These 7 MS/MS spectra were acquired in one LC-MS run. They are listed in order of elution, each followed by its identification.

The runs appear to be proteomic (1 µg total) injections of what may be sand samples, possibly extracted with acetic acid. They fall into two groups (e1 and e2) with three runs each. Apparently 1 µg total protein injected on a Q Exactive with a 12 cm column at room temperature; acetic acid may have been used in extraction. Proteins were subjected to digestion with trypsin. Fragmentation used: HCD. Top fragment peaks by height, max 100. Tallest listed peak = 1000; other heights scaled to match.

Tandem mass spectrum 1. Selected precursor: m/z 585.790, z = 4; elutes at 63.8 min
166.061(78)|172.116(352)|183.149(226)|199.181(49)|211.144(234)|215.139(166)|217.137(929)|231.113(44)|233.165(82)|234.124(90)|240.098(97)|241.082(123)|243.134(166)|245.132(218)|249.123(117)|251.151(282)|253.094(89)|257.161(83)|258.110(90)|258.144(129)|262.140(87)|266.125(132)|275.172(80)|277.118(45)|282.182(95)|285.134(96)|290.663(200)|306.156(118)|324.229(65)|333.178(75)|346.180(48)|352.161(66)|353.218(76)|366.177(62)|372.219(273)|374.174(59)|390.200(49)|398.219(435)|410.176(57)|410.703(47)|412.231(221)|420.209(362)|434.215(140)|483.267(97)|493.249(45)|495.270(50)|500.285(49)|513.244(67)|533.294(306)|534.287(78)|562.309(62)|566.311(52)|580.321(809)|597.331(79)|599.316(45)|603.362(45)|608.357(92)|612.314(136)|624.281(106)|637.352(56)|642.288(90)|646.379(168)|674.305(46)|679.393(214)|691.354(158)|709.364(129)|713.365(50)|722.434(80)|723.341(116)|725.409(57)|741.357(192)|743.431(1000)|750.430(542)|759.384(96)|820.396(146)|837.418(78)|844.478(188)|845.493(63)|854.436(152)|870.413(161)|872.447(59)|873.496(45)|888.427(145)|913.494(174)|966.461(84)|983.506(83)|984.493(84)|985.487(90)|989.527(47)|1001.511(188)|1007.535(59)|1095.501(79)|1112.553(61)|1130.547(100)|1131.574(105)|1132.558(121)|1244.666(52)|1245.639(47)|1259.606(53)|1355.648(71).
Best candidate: MLEFIDHVFLEEQEPAHQK - 0.99
Fragment annotation:
217.137 → a(2)
245.132 → b(2)
257.161 → y(2)-H2O
258.144 → y(2)-NH3
275.172 → y(2)
290.663 → y(5) 2+
306.156 → int PAH
346.180 → a(3)
352.161 → int DHV
366.177 → int IDH
374.174 → b(3)
390.200 → int LEF
410.703 → y(7)-NH3 2+
412.231 → y(3)
434.215 → int PAHQ
483.267 → y(4)
493.249 → b(8) 2+
513.244 → int FIDH
580.321 → y(5)
691.354 → y(6)-H2O
709.364 → y(6)
820.396 → y(7)-NH3
837.418 → y(7)
966.461 → y(8)
985.487 → b(8)
1095.501 → y(9)
1132.558 → b(9)
1245.639 → b(10)
1355.648 → y(11)
Likely co-fragmented peptide: IHFPLAAYTPLISADK, charge 3, m/z 586.33; its peaks: b(2) 251.151, y(2) 262.140, y(3) 333.178, b(3) 398.219, y(4) 420.209, b(4) 495.270, y(5) 533.294, b(5) 608.357, y(6) 646.379, b(6) 679.393, y(7) 743.431, b(7) 750.430, y(8) 844.478, b(8) 913.494, y(9) 1007.535

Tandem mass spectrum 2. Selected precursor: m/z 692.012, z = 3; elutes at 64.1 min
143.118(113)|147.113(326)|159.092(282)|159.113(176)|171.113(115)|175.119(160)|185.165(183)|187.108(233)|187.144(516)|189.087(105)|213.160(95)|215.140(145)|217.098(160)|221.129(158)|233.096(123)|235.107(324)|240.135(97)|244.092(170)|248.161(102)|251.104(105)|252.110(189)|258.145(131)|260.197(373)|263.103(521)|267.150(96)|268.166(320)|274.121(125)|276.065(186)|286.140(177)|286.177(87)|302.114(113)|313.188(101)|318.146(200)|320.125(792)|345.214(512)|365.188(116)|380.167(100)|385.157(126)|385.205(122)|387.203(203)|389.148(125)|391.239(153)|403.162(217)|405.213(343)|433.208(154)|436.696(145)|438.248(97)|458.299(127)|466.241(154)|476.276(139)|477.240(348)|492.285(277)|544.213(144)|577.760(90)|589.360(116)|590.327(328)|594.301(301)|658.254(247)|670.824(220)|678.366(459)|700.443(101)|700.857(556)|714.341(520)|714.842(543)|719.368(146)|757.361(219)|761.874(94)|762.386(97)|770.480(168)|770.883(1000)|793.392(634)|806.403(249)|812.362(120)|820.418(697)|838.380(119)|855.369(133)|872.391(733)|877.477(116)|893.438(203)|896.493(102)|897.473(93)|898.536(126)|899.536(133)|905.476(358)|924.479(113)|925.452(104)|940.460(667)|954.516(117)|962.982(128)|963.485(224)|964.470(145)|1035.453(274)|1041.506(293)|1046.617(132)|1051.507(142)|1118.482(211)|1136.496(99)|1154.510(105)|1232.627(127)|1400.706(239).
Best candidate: VSVIC[Carbamidomethyl]DPADYDHIISELK - 0.90
Fragment annotation:
147.113 → y(1)
159.113 → a(2)
187.108 → b(2)
260.197 → y(2)
268.166 → b(3)-H2O
286.177 → b(3)
476.276 → y(4)
589.360 → y(5)
700.857 → y(12) 2+
838.380 → y(14) 2+
954.516 → y(8)
964.470 → b(17) 2+
1232.627 → y(10)
1400.706 → y(12)
Likely co-fragmented peptide: TSFFQALQIPTK, charge 2, m/z 690.88; its peaks: b(2) 189.087, y(2) 248.161, y(3) 345.214, y(4) 458.299, y(7) 770.480, y(8) 898.536

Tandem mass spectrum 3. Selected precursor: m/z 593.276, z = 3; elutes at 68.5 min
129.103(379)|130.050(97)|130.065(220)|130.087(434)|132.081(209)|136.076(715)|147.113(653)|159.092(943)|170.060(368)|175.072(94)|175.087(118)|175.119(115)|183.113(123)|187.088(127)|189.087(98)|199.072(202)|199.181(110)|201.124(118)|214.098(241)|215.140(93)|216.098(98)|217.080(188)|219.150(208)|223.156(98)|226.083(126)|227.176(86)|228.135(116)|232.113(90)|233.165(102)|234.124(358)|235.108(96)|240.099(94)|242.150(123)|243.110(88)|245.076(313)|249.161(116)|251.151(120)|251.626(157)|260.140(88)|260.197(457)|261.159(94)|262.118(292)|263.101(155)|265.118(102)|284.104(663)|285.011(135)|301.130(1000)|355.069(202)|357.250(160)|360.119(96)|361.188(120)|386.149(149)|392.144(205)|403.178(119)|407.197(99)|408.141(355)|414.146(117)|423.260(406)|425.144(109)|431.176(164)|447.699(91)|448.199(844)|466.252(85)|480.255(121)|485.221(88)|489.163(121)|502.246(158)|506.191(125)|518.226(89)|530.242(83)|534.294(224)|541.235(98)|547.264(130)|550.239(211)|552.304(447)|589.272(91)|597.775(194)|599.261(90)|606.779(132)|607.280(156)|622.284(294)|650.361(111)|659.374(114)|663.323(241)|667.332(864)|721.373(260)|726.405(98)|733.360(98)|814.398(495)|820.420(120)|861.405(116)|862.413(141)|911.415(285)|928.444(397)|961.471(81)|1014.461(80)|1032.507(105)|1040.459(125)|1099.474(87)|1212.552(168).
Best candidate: WNFVSSENFDEYLK - 0.99
Fragment annotation:
129.103 → y(1)-H2O
130.087 → y(1)-NH3
136.076 → imm. Y
147.113 → y(1)
159.092 → imm. W
175.072 → int SS
189.087 → int SE-CO
199.072 → int SE-H2O
217.080 → int SE
234.124 → int NF-CO
235.108 → int FD-CO
245.076 → int DE
260.197 → y(2)
262.118 → int NF
263.101 → int FD
284.104 → b(2)-NH3
301.130 → b(2)
361.188 → int NFV
392.144 → int FDE
408.141 → int DEY
423.260 → y(3)
431.176 → b(3)-NH3
448.199 → b(3)
506.191 → int ENFD
530.242 → b(4)-NH3
534.294 → y(4)-H2O
547.264 → b(4)
552.304 → y(4)
607.280 → y(10)-H2O 2+
667.332 → y(5)
814.398 → y(6)
911.415 → y(7)-NH3
928.444 → y(7)
1040.459 → y(8)-NH3
Likely co-fragmented peptide: HIATGLGAFLLNQAVEDEWRK, charge 4, m/z 592.82; its peaks: b(2) 251.151, b(5) 480.255, b(7) 650.361, y(5) 733.360, y(6) 862.413, y(7) 961.471, y(8) 1032.507

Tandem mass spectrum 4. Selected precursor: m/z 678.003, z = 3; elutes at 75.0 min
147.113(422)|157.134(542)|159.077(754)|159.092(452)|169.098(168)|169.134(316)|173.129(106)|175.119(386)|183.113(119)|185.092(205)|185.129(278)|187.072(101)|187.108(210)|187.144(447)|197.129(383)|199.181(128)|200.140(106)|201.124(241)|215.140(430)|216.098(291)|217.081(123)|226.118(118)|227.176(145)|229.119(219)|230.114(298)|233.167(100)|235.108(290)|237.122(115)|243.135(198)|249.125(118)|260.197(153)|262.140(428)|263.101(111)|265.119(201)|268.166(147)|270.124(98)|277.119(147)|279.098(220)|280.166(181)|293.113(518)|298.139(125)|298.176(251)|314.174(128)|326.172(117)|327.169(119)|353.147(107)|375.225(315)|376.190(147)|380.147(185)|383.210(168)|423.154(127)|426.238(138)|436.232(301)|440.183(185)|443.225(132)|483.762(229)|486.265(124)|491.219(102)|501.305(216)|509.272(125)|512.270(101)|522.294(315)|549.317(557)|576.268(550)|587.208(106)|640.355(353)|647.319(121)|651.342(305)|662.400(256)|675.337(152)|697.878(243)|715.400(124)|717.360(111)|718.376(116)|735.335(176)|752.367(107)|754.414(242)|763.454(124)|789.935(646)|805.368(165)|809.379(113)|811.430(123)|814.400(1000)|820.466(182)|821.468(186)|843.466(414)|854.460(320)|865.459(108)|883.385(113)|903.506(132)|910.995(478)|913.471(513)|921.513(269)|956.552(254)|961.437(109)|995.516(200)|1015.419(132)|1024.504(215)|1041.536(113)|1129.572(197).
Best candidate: SAAPVTYDVSQVYEFLDK - 0.99
Fragment annotation:
147.113 → y(1)
159.077 → b(2)
230.114 → b(3)
262.140 → y(2)
268.166 → int APV
280.166 → int PVT-H2O
298.176 → int PVT
326.172 → y(5) 2+
327.169 → b(4)
375.225 → y(3)
376.190 → int FLD
380.147 → int TYD
426.238 → b(5)
440.183 → int YEF
509.272 → b(6)-H2O
522.294 → y(4)
576.268 → int PVTYD
651.342 → y(5)
675.337 → int PVTYDV
805.368 → b(8)
814.400 → y(6)
913.471 → y(7)
1024.504 → y(8)-NH3
1041.536 → y(8)

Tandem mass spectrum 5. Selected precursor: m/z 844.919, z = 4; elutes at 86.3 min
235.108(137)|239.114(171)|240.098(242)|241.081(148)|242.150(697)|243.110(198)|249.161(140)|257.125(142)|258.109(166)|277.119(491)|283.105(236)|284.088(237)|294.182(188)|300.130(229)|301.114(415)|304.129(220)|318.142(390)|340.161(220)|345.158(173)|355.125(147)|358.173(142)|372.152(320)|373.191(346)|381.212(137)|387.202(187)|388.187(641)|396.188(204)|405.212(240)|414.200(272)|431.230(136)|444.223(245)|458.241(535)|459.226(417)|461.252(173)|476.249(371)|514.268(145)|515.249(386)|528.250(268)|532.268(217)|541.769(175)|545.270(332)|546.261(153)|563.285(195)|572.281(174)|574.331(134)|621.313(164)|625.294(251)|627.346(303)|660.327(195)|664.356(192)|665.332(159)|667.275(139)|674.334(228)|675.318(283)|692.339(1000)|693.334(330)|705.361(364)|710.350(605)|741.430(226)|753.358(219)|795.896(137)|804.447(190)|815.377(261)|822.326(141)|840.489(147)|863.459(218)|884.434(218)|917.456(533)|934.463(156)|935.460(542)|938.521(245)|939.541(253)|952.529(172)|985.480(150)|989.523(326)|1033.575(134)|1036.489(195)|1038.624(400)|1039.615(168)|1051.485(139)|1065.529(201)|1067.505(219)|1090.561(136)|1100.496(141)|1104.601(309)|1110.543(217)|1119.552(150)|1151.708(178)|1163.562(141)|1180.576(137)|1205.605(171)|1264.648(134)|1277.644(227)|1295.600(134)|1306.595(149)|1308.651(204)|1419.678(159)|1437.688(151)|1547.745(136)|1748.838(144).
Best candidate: QIYASFPQFAQQDGIDEHLTSVLQQTLNGQ - 0.90
Fragment annotation:
242.150 → b(2)
300.130 → y(3)-H2O
301.114 → y(3)-NH3
318.142 → y(3)
340.161 → int QQT-H2O
358.173 → int QQT
372.152 → int QQD
387.202 → b(3)-H2O
388.187 → b(3)-NH3
405.212 → b(3)
414.200 → y(4)-NH3
431.230 → y(4)
444.223 → int PQFA
458.241 → b(4)-H2O
459.226 → b(4)-NH3
476.249 → b(4)
514.268 → y(5)-H2O
515.249 → y(5)-NH3
532.268 → y(5)
545.270 → b(5)-H2O
546.261 → b(5)-NH3
563.285 → b(5)
572.281 → int PQFAQ
660.327 → y(6)
692.339 → b(6)-H2O
693.334 → b(6)-NH3
710.350 → b(6)
884.434 → y(8)-NH3
917.456 → b(8)-H2O
935.460 → b(8)

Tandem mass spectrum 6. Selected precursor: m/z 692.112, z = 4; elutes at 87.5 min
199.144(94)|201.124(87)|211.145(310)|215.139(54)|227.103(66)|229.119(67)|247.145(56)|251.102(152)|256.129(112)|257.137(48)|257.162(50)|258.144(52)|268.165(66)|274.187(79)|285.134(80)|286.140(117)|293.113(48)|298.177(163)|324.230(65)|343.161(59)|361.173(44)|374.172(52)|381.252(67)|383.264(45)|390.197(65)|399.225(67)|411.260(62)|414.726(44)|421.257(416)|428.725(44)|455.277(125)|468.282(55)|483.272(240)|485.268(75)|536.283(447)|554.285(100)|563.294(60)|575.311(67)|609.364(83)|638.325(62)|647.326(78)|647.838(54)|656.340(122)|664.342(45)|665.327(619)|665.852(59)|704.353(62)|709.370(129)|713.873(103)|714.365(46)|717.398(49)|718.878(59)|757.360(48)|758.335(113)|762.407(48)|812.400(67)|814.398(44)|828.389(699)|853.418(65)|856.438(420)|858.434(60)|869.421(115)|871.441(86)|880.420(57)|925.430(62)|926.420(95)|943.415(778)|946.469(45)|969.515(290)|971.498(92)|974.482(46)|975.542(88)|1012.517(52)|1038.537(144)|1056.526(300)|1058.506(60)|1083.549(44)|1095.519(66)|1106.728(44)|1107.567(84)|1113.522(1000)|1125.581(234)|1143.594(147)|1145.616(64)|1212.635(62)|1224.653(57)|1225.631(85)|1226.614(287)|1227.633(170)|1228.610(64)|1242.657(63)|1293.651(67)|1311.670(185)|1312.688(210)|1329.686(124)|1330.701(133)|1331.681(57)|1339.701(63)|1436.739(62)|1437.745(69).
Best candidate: VVFHPEFLSSVSPLIGLDYEDFVR - 0.99
Fragment annotation:
199.144 → b(2)
201.124 → int LS
211.145 → int PL
227.103 → int PE
229.119 → int LD
247.145 → int VF
257.162 → y(2)-NH3
274.187 → y(2)
285.134 → int FH
286.140 → int GLD
293.113 → int YE
298.177 → int SPL
324.230 → int PLI
361.173 → int SSVS
374.172 → int PEF
381.252 → int PLIG
399.225 → int IGLD
411.260 → int SPLI
421.257 → y(3)
428.725 → b(7) 2+
455.277 → a(4)
483.272 → b(4)
485.268 → b(8) 2+
536.283 → y(4)
563.294 → b(10)-H2O 2+
609.364 → int PLIGLD
647.326 → y(5)-H2O
656.340 → b(12)-H2O 2+
665.327 → y(5)
709.370 → b(6)
713.873 → b(13) 2+
718.878 → y(12) 2+
828.389 → y(6)
856.438 → b(7)
943.415 → y(7)
969.515 → b(8)
1038.537 → b(9)-H2O
1095.519 → y(9)-H2O
1113.522 → y(9)
1125.581 → b(10)-H2O
1143.594 → b(10)
1224.653 → b(11)-H2O
1226.614 → y(10)
1242.657 → b(11)
1311.670 → b(12)-H2O
1329.686 → b(12)
1330.701 → b(12) M+1
1339.701 → y(11)
1436.739 → y(12)
1437.745 → y(12) M+1

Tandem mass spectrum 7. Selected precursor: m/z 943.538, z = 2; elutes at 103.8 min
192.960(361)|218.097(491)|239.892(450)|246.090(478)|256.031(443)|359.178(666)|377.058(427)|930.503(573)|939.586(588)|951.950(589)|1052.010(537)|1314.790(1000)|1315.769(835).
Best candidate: NMINVFVEPIVQLITR - 0.90
Fragment annotation:
218.097 → a(2)
246.090 → b(2)
359.178 → b(3)
939.586 → y(8)
1314.790 → y(11)